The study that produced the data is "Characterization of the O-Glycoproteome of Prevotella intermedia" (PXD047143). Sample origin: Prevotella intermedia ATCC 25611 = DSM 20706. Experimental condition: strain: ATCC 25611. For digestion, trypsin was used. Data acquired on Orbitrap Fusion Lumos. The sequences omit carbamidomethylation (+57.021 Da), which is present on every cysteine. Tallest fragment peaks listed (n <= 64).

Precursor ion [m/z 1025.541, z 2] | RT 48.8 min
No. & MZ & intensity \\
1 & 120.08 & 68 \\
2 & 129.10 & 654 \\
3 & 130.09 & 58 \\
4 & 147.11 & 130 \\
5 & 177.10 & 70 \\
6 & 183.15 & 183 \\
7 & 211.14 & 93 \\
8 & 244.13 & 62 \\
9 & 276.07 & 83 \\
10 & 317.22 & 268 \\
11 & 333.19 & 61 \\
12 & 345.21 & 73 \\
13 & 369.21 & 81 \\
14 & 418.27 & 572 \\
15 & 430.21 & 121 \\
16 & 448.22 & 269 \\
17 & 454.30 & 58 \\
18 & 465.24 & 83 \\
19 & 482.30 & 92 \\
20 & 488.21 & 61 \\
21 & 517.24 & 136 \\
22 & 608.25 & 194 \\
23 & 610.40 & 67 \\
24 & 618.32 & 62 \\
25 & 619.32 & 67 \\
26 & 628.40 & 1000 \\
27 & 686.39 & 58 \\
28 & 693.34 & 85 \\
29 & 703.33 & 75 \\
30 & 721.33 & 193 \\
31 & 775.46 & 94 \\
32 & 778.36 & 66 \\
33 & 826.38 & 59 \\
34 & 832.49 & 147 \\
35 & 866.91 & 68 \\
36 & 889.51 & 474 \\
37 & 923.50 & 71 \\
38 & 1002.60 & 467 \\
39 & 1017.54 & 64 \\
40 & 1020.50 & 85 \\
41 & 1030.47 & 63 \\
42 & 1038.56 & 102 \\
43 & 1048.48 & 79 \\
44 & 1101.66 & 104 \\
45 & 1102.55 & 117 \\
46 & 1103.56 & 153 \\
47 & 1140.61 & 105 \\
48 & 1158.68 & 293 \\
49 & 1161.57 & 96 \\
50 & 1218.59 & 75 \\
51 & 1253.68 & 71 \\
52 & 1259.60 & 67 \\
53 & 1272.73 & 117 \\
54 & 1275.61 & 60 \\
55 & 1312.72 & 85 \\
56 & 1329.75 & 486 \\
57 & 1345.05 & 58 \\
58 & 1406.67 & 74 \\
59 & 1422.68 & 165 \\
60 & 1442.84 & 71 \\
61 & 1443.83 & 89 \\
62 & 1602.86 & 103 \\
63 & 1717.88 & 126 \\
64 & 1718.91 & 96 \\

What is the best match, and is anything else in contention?
GFKDCLGNGVLGGFPITGLK 0.99

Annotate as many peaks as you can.
628.40: y6, 129.10: y1-H2O, 418.27: y4, 1329.75: y14, 889.51: y9, 1002.60: y10, 1158.68: y12, 448.22: b4, 317.22: y3, 608.25: b5, 721.33: b6, 183.15: int PI-CO, 1422.68: b14, 832.49: y8, 517.24: int KDCL, 147.11: y1, 1717.88: y17, 430.21: b4-H2O, 1272.73: y13, 1101.66: y11, 1602.86: y16, 1161.57: b11, 775.46: y7, 211.14: int PI, 482.30: int PITGL, 693.34: a6, 1312.72: y14-NH3, 1020.50: a10, 276.07: int DC, 369.21: int PITG, 1048.48: b10, 1218.59: b12, 703.33: b6-H2O, 1442.84: y15, 923.50: y18^2, 177.10: a2, 120.08: Imm-F, 778.36: b7, 1030.47: b10-H2O, 244.13: int KD, 333.19: b3, 1275.61: b13, 130.09: y1-NH3

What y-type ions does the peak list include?
y1, y3, y4, y6, y7, y8, y9, y10, y11, y12, y13, y14, y15, y16, y17 and y18.

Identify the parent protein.
Elongation factor G (fusA, A0A0S3UJJ2), residues 550 to 569.